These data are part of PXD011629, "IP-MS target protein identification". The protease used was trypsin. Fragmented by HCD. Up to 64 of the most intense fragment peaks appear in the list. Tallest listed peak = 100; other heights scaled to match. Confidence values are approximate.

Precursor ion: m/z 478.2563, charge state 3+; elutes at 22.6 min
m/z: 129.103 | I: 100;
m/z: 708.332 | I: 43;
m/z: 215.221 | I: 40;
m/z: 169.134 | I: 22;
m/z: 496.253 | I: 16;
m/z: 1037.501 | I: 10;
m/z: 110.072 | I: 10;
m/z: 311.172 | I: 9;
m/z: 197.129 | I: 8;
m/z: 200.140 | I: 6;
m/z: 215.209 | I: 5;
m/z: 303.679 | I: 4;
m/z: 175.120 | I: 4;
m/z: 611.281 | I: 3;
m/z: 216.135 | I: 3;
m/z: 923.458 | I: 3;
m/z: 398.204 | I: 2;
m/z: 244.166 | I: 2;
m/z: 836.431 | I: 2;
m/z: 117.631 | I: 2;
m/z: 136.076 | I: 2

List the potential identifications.
* AKPVNSKPDSAYR | 99%

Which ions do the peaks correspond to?
136.076 immonium Y, 175.120 y1, 200.140 b2, 311.172 int(PVN), 398.204 int(PVNS), 496.253 y4, 611.281 y5, 708.332 y6, 836.431 y7, 923.458 y8, 1037.501 y9